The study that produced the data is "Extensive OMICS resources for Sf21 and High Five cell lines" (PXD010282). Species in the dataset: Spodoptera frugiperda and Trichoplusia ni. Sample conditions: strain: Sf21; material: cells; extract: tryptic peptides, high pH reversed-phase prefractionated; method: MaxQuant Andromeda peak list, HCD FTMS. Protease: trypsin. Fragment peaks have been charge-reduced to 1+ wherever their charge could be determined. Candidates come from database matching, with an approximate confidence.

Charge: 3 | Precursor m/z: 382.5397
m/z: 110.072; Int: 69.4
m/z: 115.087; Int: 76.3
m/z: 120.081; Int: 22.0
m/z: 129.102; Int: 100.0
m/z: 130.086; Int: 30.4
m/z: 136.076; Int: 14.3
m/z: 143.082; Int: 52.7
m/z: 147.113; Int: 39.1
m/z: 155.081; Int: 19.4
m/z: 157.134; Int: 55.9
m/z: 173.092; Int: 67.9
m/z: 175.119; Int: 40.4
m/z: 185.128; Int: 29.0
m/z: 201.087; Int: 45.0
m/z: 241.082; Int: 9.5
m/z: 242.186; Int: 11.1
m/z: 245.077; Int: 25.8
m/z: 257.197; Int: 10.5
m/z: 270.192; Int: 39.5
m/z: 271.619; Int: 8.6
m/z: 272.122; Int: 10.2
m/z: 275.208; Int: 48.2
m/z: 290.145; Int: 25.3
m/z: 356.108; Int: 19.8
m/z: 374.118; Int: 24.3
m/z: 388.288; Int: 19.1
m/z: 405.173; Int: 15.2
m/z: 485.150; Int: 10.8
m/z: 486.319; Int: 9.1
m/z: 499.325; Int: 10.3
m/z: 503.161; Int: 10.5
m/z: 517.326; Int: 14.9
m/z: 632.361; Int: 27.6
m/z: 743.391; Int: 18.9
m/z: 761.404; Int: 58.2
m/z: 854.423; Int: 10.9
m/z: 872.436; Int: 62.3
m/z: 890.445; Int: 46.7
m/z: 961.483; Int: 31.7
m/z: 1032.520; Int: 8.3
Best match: IAAEEDEIKK
Reliability: 0.99
Modifications: none | Formula: C49H84N12O19 | Calculated monoisotopic mass: 1144.5976 Da | Explained intensity: 75% | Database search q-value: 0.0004
Fragment annotation: 147.113: y1+; 275.208: y2+; 388.288: y3+; 632.361: y5+; 761.404: y6+; 890.445: y7+; 961.483: y8+; 1032.520: y9+; 185.128: b2+; 129.102: y1-H2O+; 130.086: y1-NH3+; 257.197: y2-H2O+; 499.325: y4-H2O+; 743.391: y6-H2O+; 872.436: y7-H2O+; 157.134: a2+; 115.087: AA-CO internal; 143.082: AA internal; 173.092: AE-CO internal; 201.087: AE internal; 242.186: IK internal; 245.077: ED internal; 272.122: AAE internal; 356.108: EED-H2O internal; 374.118: EED internal; 503.161: EEDE internal